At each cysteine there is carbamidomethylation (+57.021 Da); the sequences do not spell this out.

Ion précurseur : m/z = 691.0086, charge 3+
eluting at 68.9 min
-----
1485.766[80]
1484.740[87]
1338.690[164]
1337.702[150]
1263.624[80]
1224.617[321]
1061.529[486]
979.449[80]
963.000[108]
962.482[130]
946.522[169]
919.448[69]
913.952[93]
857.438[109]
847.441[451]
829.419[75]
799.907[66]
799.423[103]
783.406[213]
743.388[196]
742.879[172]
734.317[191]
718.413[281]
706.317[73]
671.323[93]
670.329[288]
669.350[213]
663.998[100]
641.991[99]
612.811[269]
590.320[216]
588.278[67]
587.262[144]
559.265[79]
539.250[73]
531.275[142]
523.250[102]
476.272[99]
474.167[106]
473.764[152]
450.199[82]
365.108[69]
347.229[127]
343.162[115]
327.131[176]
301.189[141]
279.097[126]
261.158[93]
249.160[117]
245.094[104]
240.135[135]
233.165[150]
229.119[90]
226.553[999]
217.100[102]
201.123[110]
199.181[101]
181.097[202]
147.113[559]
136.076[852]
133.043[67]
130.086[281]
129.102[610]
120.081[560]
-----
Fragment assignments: y1 +K = 147.113; y3 +TV = 347.229; y4 +E = 476.272; y5 +N = 590.320; y6 +K = 718.413; y7 +E = 847.441; y8 +V = 946.522; y8 2+ = 473.764; y9 +D = 1061.529; y9 2+ = 531.275; y10 +Y = 1224.617; y10 2+ = 612.811; y11 +L = 1337.702; y11 2+ = 669.350; y12 +F = 1484.740; y12 2+ = 742.879; y13 2+ +L = 799.423; y15 2+ +ND = 913.952; y16 2+ +P = 962.482; y16 3+ = 641.991; b2 +M(ox)P = 245.094; b4 +ND = 474.167; b6 +LF = 734.317; y1-H2O = 129.102; y1-NH3 = 130.086; b2-CH4SO = 181.097; b5-CH4SO = 523.250; b7-CH4SO = 783.406; a2 = 217.100; a6 = 706.317; internal TV = 201.123; internal DL = 229.119; internal LF-CO = 233.165; internal LF = 261.158; internal YD = 279.097; internal PND = 327.131; internal NDL = 343.162; internal FLYD = 539.250; imm. F = 120.081; imm. Y = 136.076
Candidate peptides:
  M(ox)PNDLFLYDVEKNETVK, probability 0.99
Formula: C92H143N21O31S
Matched intensity: 71%
Backbone bonds with an ion: 14 of 16
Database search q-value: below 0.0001
Measured neutral mass: 2070.004 Da
Residues whose order the peaks leave open: N3-D4, T15-V16

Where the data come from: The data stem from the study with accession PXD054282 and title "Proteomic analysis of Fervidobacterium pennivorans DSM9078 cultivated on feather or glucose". The analysed material came from Fervidobacterium pennivorans DSM 9078. Experimental condition: strain: DSM 9078; genome: CP003260. The peptides come from proteins digested with trypsin. The spectra were recorded on Orbitrap Exploris 480.